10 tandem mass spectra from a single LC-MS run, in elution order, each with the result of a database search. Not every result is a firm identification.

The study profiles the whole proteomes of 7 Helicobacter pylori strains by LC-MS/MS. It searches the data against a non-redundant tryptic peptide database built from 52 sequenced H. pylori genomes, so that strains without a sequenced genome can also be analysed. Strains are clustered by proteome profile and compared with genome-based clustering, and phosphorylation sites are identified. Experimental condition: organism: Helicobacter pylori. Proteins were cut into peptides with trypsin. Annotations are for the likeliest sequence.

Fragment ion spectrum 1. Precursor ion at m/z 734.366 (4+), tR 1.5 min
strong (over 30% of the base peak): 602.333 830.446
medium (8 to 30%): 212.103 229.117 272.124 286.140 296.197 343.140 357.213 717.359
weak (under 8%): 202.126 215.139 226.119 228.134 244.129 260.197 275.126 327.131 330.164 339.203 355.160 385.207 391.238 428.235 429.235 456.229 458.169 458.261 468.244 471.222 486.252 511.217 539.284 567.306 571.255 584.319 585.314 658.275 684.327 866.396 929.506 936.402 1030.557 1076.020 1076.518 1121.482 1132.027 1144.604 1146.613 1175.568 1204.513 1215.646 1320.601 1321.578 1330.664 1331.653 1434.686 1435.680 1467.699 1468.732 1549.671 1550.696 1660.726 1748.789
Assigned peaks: 212.10 -> internal PN, 215.14 -> internal TI, 228.13 -> internal NI, 229.12 -> internal ID, 260.20 -> y2, 272.12 -> internal DGV, 275.13 -> internal HH, 286.14 -> internal IDG, 296.20 -> b3-H2O, 327.13 -> internal DPN, 330.16 -> internal TID, 385.21 -> internal IDGV, 391.24 -> y3, 429.24 -> b4, 456.23 -> internal PNMI, 458.17 -> internal DPNM, 458.26 -> a5, 468.24 -> b5-H2O, 486.25 -> b5, 567.31 -> b6-H2O, 602.33 -> y5, 717.36 -> y6, 830.45 -> y7, 929.51 -> y8, 1030.56 -> y9, 1076.02 -> y19++, 1076.52 -> y19++ isotope, 1144.60 -> y10, 1175.57 -> y21++, 1215.65 -> y11, 1330.66 -> b13
Proposed peptide: VTIDGVAQN[+0.9840]GNIFHHDANTVIDPNMIK, 75%; VTIDGVAQNGN[+0.9840]IFHHDANTVIDPNMIK, 10%

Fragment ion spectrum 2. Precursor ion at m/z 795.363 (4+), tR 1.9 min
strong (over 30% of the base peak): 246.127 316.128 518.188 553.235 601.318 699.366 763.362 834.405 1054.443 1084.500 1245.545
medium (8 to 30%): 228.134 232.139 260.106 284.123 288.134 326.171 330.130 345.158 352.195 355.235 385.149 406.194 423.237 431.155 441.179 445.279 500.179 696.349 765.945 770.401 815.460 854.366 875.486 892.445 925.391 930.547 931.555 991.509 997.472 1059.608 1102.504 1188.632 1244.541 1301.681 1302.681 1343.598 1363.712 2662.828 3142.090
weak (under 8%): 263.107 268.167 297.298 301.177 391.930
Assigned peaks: 316.13 -> b3-H2O, 345.16 -> internal C[+57.0215]LA, 406.19 -> y4, 423.24 -> internal ATLH, 431.16 -> b4-H2O, 518.19 -> b5-H2O, 553.24 -> y5, 699.37 -> y7-CH4SO, 763.36 -> y7, 770.40 -> y8-CH4SO, 834.41 -> y8, 997.47 -> y9, 1084.50 -> y10, 1244.54 -> y11, 1343.60 -> y12
Proposed peptide: EGFDSVC[+57.0215]LATLHPN[+0.9840]GHVVC[+57.0215]SYAPLM[+15.9949]SDGK, 90%
Elemental formula: C136H208N36O46S3 | Matched intensity: 43%

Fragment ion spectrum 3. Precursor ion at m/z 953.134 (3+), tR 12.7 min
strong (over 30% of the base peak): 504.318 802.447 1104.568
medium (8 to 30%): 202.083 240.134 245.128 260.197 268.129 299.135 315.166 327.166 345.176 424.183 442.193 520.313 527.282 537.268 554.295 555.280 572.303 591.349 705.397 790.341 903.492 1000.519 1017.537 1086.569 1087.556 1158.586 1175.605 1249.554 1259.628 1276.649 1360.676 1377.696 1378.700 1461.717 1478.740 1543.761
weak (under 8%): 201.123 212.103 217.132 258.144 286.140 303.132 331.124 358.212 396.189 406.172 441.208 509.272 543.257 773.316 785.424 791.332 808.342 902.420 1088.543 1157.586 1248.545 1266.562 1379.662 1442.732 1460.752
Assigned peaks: 201.12 -> internal SL, 202.08 -> internal SN, 212.10 -> internal PN, 217.13 -> internal PF-CO, 240.13 -> b3-H2O, 245.13 -> internal PF, 258.14 -> b3, 260.20 -> y2, 299.14 -> internal PNS, 303.13 -> internal SNT, 315.17 -> internal LSN, 327.17 -> b4-H2O, 331.12 -> internal NN[+0.9840]T, 345.18 -> b4, 358.21 -> internal PFL, 396.19 -> internal PNSP, 441.21 -> b5-H2O, 442.19 -> b5-NH3, 504.32 -> y4, 509.27 -> y9++, 543.26 -> internal PNSPF, 554.30 -> b6-H2O, 555.28 -> b6-NH3, 572.30 -> b6, 591.35 -> y5, 705.40 -> y6, 785.42 -> y7-NH3, 802.45 -> y7, 902.42 -> b9, 903.49 -> y8, 1000.52 -> y9-NH3, 1017.54 -> y9, 1104.57 -> y10, 1157.59 -> y11-H2O, 1158.59 -> y11-NH3, 1175.61 -> y11, 1248.55 -> b12-H2O, 1249.55 -> b12-H2O isotope, 1259.63 -> y12-NH3, 1266.56 -> b12, 1276.65 -> y12, 1360.68 -> y13-NH3, 1377.70 -> y13, 1378.70 -> y13 isotope, 1461.72 -> y14-NH3, 1478.74 -> y14
Proposed peptide: GSLSNLNN[+0.9840]TYNSITTTASNTPNSPFLK, 65%; GSLSNLN[+0.9840]NTYNSITTTASNTPNSPFLK, 30%

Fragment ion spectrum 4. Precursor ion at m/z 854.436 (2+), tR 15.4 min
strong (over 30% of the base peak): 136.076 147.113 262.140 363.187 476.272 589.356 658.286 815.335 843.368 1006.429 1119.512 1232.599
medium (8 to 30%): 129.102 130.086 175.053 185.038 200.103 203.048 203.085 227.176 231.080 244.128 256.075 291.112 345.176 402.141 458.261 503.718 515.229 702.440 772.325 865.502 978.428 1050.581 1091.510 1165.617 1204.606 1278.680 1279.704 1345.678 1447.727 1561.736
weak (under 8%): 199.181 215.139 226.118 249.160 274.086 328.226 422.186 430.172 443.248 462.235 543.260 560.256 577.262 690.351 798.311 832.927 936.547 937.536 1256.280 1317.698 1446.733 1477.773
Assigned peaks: 129.10 -> y1-H2O, 130.09 -> y1-NH3, 136.08 -> Y immonium, 147.11 -> y1, 199.18 -> internal IL-CO, 200.10 -> internal AQ, 203.09 -> a2, 215.14 -> internal LT, 227.18 -> internal IL, 231.08 -> b2, 244.13 -> y2-H2O, 262.14 -> y2, 328.23 -> internal LLT, 345.18 -> y3-H2O, 363.19 -> y3, 430.17 -> b4, 443.25 -> internal LLTD, 458.26 -> y4-H2O, 462.24 -> internal NAYI, 476.27 -> y4, 543.26 -> b5, 589.36 -> y5, 658.29 -> b6, 702.44 -> y6, 772.33 -> b7, 843.37 -> b8, 865.50 -> y7, 936.55 -> y8, 978.43 -> a9, 1006.43 -> b9, 1050.58 -> y9, 1119.51 -> b10, 1165.62 -> y10, 1204.61 -> a11, 1232.60 -> b11, 1345.68 -> b12, 1446.73 -> b13
Proposed peptide: M[+15.9949]T[-18.0106]AQLDNAYILLTDK, 90%
Elemental formula: C75H122N18O25S | Matched intensity: 78% | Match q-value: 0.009

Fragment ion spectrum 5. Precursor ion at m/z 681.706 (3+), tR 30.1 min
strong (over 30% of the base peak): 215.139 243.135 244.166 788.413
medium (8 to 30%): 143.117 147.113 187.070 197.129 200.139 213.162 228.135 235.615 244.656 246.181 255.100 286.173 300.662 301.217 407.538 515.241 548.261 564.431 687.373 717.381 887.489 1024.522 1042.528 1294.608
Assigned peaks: 147.11 -> y1, 187.07 -> internal AD, 200.14 -> internal VQ-CO, 215.14 -> a2, 228.14 -> internal VQ, 243.14 -> b2, 246.18 -> y2, 717.38 -> y6, 788.41 -> y7, 887.49 -> y8, 1024.52 -> b9-H2O, 1042.53 -> b9
Proposed peptide: ELVQSKLEDLVADENLVK via the M+1 peak, 90%
Elemental formula: C89H152N22O32 | Matched intensity: 62% | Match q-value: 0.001

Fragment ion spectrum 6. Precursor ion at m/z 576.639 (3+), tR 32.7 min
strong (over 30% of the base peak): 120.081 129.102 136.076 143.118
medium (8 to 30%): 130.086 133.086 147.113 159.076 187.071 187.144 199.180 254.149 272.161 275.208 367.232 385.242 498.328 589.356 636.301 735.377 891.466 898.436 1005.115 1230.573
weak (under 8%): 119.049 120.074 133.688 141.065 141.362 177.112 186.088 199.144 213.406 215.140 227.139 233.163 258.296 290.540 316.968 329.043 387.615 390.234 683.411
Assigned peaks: 120.08 -> F immonium, 129.10 -> y1-H2O, 130.09 -> y1-NH3, 136.08 -> Y immonium, 143.12 -> a1, 147.11 -> y1, 186.09 -> internal GQ, 187.14 -> internal TL-CO, 215.14 -> internal TL, 254.15 -> b2-H2O, 272.16 -> b2, 275.21 -> y2, 367.23 -> b3-H2O, 385.24 -> b3, 390.23 -> y3, 498.33 -> b4, 636.30 -> y5, 683.41 -> b6, 735.38 -> y6, 898.44 -> y7, 1230.57 -> y10
Proposed peptide: [+57.0215]-LTLLGQFYVMDDKK, 75%

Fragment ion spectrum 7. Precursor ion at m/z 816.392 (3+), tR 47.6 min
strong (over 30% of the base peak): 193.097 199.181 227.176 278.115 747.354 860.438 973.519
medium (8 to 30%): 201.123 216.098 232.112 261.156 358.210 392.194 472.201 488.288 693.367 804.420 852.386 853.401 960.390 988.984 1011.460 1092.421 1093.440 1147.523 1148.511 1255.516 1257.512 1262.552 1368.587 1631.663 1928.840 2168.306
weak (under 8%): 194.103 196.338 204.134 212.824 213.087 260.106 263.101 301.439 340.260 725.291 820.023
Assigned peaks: 199.18 -> a2, 204.13 -> y2, 227.18 -> b2, 260.11 -> internal AMG, 261.16 -> y3, 340.26 -> b3, 392.19 -> y4, 852.39 -> y8, 1147.52 -> y11, 1262.55 -> y12
Proposed peptide: ILISQ[+0.9840]GIC[+57.0215]DALDHASPEYAMGGK, 70%; ILISQGIC[+57.0215]DALDHASPEYAMGGK via the M+1 peak, 20%

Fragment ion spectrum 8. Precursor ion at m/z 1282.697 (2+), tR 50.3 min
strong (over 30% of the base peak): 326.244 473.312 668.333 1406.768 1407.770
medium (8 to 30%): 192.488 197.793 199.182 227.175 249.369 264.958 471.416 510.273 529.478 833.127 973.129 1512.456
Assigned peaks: 199.18 -> a2, 227.18 -> b2, 326.24 -> b3, 473.31 -> b4, 510.27 -> y4, 668.33 -> y6, 1406.77 -> y13, 1407.77 -> y13 isotope
Proposed peptide: LIVFLNEN[+0.9840]NVPVQLTSISAPEHK via the M+1 peak, 30%; LIVFLN[+0.9840]ENNVPVQLTSISAPEHK via the M+1 peak, 25%; LIVFLNENN[+0.9840]VPVQLTSISAPEHK via the M+1 peak, 20%; LIVFLNENNVPVQLTSISAPEHK via the M+2 peak, 10%

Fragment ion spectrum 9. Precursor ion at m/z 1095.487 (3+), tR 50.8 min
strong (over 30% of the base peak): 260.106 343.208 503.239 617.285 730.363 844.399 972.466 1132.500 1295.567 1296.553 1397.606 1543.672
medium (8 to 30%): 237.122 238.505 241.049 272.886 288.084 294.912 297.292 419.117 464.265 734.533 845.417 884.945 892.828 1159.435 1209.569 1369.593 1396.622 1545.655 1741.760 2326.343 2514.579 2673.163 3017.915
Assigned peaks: 260.11 -> b2, 343.21 -> y3, 503.24 -> y4, 617.29 -> y5, 730.36 -> y6, 844.40 -> y7, 972.47 -> y8, 1132.50 -> y9, 1209.57 -> b10, 1295.57 -> y10, 1369.59 -> b11, 1396.62 -> y11, 1543.67 -> y12
Proposed peptide: VC[+57.0215]PIC[+57.0215]SHELLC[+57.0215]EEIFTYC[+57.0215]QNLNC[+57.0215]PAR via the M+1 peak, 99%
Elemental formula: C138H215N39O44S5 | Matched intensity: 60% | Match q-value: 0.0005

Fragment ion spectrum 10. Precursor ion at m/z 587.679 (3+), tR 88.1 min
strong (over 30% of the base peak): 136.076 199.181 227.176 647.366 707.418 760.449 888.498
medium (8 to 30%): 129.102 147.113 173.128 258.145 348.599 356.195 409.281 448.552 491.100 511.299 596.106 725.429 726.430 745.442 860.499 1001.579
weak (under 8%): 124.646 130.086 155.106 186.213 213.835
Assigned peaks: 129.10 -> y1-H2O, 130.09 -> y1-NH3, 136.08 -> Y immonium, 147.11 -> y1, 199.18 -> internal LL-CO, 227.18 -> internal LL, 511.30 -> b4, 647.37 -> y5, 707.42 -> b6-H2O, 725.43 -> b6, 760.45 -> y6, 860.50 -> a7, 888.50 -> b7, 1001.58 -> b8
Proposed peptide: [+57.0215]-SRPLLTYILNMVRK, 35%